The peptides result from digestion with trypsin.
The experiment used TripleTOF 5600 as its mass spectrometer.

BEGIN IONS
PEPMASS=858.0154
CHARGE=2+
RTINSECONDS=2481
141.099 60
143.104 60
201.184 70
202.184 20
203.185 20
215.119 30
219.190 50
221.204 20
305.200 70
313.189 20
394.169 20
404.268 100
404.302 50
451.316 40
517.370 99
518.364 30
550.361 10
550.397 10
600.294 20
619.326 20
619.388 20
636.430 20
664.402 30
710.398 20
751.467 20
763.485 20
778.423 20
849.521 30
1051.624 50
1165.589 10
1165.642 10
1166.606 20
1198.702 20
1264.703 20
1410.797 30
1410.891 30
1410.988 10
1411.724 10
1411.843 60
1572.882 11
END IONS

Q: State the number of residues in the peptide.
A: 11 amino acid residues.

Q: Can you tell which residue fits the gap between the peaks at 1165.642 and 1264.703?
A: The separation is 99.061, consistent with valine (V) at residue mass 99.068.

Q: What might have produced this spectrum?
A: [+304.2054]-VLFSSNGGVVK[+304.2054]
Chance of being right: 99%

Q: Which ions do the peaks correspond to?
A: y1 = 451.32, y2 = 550.40, y5 = 763.49, y8 = 1051.62, b2 = 517.37, b4 = 751.47, b9 = 1165.64, b10 = 1264.70, a3 = 636.43, precursor-NH3²⁺ = 849.52, int(GGVV) = 313.19

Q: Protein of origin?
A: Polypyrimidine tract-binding protein 1 (PTBP1, P26599), residues 498 to 508.

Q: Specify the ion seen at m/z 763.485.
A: The peak at m/z 763.485 is assigned to y5, which represents the last 5 residues (GGVVK), charge 1+.